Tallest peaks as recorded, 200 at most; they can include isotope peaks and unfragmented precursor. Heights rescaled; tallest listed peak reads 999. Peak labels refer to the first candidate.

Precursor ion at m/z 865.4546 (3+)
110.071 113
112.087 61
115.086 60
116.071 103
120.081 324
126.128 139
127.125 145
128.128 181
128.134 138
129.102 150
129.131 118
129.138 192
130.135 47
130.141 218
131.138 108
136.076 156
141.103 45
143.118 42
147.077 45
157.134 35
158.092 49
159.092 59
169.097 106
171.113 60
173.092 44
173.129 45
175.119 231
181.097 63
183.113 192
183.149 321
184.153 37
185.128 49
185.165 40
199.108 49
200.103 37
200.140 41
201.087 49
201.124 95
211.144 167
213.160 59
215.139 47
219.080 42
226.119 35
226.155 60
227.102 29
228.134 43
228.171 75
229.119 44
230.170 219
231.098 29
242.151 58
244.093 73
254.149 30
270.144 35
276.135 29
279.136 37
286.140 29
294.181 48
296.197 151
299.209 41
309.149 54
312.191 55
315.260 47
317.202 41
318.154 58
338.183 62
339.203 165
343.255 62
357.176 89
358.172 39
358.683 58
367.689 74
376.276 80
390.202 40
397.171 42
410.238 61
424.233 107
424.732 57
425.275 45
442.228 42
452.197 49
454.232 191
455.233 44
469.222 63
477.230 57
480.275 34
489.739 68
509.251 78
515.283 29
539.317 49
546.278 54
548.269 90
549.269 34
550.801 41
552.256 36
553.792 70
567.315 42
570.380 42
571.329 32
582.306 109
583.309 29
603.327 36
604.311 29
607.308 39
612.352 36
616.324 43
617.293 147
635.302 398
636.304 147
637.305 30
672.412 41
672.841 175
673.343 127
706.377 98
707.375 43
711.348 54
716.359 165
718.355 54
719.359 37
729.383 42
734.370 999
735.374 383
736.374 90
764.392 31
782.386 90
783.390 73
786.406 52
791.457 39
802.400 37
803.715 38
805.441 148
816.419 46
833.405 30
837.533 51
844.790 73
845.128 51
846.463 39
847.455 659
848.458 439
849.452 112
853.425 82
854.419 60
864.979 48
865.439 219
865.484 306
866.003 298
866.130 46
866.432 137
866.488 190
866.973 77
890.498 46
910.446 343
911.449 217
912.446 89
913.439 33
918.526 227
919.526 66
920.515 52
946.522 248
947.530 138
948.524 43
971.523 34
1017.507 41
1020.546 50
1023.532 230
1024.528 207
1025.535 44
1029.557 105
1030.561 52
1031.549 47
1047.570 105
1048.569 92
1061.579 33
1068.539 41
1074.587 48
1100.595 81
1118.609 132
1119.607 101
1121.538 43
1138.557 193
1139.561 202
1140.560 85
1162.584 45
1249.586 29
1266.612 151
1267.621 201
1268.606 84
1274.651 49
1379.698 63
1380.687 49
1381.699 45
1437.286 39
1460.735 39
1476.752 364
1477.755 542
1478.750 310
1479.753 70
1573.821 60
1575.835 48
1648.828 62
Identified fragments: [(175.119, "y1"), (338.183, "y2"), (469.222, "y3"), (582.306, "y4"), (711.348, "y5"), (782.386, "y6"), (853.425, "y7"), (910.446, "y8"), (1023.532, "y9"), (1138.557, "y10"), (1266.612, "y11"), (1379.698, "y12"), (1476.752, "y13"), (1648.828, "y15"), (390.202, "b1"), (477.230, "b2"), (548.269, "b3"), (635.302, "b4"), (734.370, "b5"), (847.455, "b6"), (946.522, "b7"), (1047.570, "b8"), (1118.609, "b9"), (158.092, "y1-17"), (452.197, "y3-17"), (1121.538, "y10-17"), (1249.586, "y11-17"), (971.523, "y18-18(2+)"), (617.293, "b4-18"), (716.359, "b5-18"), (1029.557, "b8-18"), (1100.595, "b9-18"), (607.308, "a4"), (706.377, "a5"), (918.526, "a7"), (141.103, "int. AP-28"), (143.118, "int. LG-28"), (169.097, "int. AP"), (171.113, "int. LG"), (173.092, "int. TA"), (173.129, "int. VT-28"), (183.113, "int. VT-18"), (183.149, "int. PL-28"), (185.165, "int. VL-28"), (200.103, "int. GAA"), (201.087, "int. AE"), (201.124, "int. VT"), (211.144, "int. PL"), (213.160, "int. VL"), (229.119, "int. DL"), (242.151, "int. LQ"), (244.093, "int. QD"), (270.144, "int. TAP"), (286.140, "int. DLG"), (339.203, "int. PLQ"), (357.176, "int. LQD"), (410.238, "int. APLQ"), (454.232, "int. PLQD"), (567.315, "int. PLQDL"), (112.087, "imm. R-17"), (136.076, "imm. Y"), (230.170, "whole tag"), (126.128, "reporter"), (127.125, "reporter"), (128.128, "reporter"), (128.134, "reporter"), (129.131, "reporter"), (129.138, "reporter"), (130.135, "reporter"), (130.141, "reporter"), (131.138, "reporter"), (184.153, "int. PL-28 isotope"), (455.233, "int. PLQD isotope"), (549.269, "b3 isotope"), (583.309, "y4 isotope"), (636.304, "b4 isotope"), (637.305, "b4 2nd isotope"), (707.375, "a5 isotope"), (735.374, "b5 isotope"), (736.374, "b5 2nd isotope"), (783.390, "y6 isotope"), (848.458, "b6 isotope"), (849.452, "b6 2nd isotope"), (854.419, "y7 isotope"), (911.449, "y8 isotope"), (912.446, "y8 2nd isotope"), (913.439, "y8 3rd isotope"), (919.526, "a7 isotope"), (920.515, "a7 2nd isotope"), (947.530, "b7 isotope"), (948.524, "b7 2nd isotope"), (1024.528, "y9 isotope"), (1025.535, "y9 2nd isotope"), (1030.561, "b8-18 isotope"), (1031.549, "b8-18 2nd isotope"), (1048.569, "b8 isotope"), (1119.607, "b9 isotope"), (1139.561, "y10 isotope"), (1140.560, "y10 2nd isotope"), (1267.621, "y11 isotope"), (1268.606, "y11 2nd isotope"), (1380.687, "y12 isotope"), (1381.699, "y12 2nd isotope"), (1477.755, "y13 isotope"), (1478.750, "y13 2nd isotope"), (1479.753, "y13 3rd isotope")]
Suggested sequence: [+229.1629]-C[+57.0215]SASVLVTAPLQDLGAAELMYR
Probability correct: 99%
Elemental formula: C110[13C]4H189N28[15N]O35S2; Calculated mass: 2593.3447 Da; Precursor error: -1.0 ppm; Intensity explained: 69%; Neutral mass: 2593.342 Da; Residues whose order the peaks leave open: none

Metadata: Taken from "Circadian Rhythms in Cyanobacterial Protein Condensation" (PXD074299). This sample is of Synechococcus elongatus PCC 7942 = FACHB-805 origin. The digesting enzyme was trypsin. Acquired on Orbitrap Fusion Lumos with HCD.